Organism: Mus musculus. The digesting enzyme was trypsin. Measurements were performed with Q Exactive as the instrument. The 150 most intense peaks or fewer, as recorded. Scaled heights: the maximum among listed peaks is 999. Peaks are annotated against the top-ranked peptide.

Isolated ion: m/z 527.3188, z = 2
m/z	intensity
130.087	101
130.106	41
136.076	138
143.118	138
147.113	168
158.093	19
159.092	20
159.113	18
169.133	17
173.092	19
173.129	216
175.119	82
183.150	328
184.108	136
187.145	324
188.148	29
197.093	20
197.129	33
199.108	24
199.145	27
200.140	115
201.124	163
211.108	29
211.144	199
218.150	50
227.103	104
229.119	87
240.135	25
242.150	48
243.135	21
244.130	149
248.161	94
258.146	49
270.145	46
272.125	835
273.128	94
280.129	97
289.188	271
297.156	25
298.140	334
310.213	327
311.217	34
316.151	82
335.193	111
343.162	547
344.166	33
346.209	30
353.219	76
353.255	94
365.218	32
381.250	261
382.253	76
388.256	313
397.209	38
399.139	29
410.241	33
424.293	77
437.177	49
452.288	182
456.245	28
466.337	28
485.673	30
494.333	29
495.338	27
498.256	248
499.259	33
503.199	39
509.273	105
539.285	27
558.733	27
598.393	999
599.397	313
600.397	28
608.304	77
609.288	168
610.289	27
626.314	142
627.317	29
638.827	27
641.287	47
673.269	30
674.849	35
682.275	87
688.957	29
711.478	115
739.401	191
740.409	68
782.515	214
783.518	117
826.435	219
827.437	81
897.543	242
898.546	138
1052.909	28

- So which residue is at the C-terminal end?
  The residue is lysine (K).

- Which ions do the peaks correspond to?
  598.393 y6, 272.125 b2, 343.162 b3, 183.150 int IP-CO, 310.213 int PIV, 388.256 y4, 599.397 y6 iso1, 289.188 y3, 381.250 int PIVA, 897.543 y9, 782.515 y8, 211.144 int IP, 452.288 int PIVAA, 147.113 y1, 201.124 y2-NH3, 244.130 a2, 898.546 y9 iso1, 783.518 y8 iso1, 711.478 y7, 200.140 y2-H2O, 130.087 y1-NH3, 273.128 b2 iso1, 382.253 int PIVA iso1, 218.150 y2, 242.150 int VAA, 397.209 int DAIP, 311.217 int PIV iso1, 344.166 b3 iso1, 456.245 b4, 600.397 y6 iso2

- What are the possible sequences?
  (+57.02)-VDAIPIVAAK
Conf.: high
Other candidates: nothing close

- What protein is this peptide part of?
  Nebulin (Neb, A0A571BF58), residues 3255 to 3264.

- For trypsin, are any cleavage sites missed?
  There are none.

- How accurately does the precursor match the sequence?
  Calculated m/z: 527.3188; error: 0.0 ppm.

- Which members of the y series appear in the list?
  y1, y2, y3, y4, y6, y7, y8 and y9.